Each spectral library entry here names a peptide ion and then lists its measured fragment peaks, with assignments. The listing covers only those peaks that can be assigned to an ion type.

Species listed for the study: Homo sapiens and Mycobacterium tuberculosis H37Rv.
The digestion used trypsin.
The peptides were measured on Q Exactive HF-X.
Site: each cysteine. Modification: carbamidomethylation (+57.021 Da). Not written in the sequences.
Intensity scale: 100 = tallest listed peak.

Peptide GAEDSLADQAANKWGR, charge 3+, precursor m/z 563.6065
101.072 ... 100 (a2)
129.066 ... 68 (b2)
102.055 ... 64 (imm(E))
558.781 ... 59 (y10++)
802.432 ... 49 (y7)
175.119 ... 45 (y1)
731.398 ... 36 (y6)
1116.556 ... 31 (y10)
1045.519 ... 30 (y9)
716.353 ... 29 (y13++)
159.092 ... 25 (imm(W))
523.265 ... 24 (y9++)
658.839 ... 22 (y12++)
300.156 ... 22 (internal-LAD)
930.494 ... 21 (y8)
Match probability: 99%